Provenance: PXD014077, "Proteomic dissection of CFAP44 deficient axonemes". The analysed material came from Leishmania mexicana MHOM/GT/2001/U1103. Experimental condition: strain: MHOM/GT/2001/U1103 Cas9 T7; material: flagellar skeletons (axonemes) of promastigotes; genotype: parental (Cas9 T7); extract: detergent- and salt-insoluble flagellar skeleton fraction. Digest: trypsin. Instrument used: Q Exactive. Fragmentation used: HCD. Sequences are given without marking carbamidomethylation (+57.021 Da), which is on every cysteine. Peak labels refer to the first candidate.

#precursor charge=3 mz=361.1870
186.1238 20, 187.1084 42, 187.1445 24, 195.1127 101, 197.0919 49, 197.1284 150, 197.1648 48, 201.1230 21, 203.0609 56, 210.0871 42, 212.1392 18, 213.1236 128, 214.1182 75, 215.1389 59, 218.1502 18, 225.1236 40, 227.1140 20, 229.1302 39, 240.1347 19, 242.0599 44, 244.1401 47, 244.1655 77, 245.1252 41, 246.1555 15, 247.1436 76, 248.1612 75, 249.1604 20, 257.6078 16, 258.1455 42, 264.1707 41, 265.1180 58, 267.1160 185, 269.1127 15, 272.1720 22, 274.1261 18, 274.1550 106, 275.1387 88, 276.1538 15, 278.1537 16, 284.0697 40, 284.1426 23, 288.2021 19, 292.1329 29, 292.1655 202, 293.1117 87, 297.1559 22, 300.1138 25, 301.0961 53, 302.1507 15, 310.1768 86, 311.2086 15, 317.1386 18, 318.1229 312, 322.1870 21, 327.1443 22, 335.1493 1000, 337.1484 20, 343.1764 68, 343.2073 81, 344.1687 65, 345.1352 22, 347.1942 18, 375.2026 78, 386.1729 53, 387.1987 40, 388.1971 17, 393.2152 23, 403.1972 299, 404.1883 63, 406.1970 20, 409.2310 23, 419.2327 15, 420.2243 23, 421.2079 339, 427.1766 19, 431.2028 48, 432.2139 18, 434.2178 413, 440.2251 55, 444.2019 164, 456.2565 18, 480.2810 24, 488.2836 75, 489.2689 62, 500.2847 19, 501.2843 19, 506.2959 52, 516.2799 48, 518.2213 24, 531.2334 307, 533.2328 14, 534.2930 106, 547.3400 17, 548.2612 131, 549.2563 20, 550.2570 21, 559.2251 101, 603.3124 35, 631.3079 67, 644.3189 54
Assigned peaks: 335.1493 y(2), 434.2178 y(3), 548.2612 y(4), 292.1655 b(2), 421.2079 b(3), 534.2930 b(4), 317.1386 y(2)-H2O, 318.1229 y(2)-NH3, 531.2334 y(4)-NH3, 644.3189 y(5)-NH3, 274.1550 b(2)-H2O, 275.1387 b(2)-NH3, 403.1972 b(3)-H2O, 516.2799 b(4)-H2O, 631.3079 b(5)-NH3, 264.1707 a(2), 393.2152 a(3), 506.2959 a(4), 186.1238 NV-CO internal, 214.1182 NV internal, 265.1180 YE-CO internal, 293.1117 YE internal, 406.1970 YEL internal
Sequence: KYELNVCR
Reliability: firm, 99%
Other possibilities: none close
Molecular formula: C46H76N14O14S | Calculated monoisotopic mass: 1080.5386 Da | Explained intensity: 54% | Cleavages seen: 5 of 7 | Measured neutral mass: 1080.539 Da | Residues the ladder does not order: K1-Y2, C7-R8